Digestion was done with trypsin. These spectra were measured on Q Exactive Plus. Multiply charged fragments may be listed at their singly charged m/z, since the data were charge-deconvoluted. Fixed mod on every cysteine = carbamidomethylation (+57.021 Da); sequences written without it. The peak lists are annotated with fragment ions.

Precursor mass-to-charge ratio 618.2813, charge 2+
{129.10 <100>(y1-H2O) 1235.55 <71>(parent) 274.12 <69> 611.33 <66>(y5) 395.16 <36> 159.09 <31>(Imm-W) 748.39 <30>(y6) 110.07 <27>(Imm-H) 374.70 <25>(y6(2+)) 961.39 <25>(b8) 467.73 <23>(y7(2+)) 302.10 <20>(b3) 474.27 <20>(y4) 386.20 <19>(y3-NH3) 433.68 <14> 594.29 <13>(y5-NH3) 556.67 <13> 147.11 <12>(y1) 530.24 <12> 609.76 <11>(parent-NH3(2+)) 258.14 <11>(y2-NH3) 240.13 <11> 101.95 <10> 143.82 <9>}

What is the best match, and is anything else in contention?
ADDWHHAQQK - confident, 99%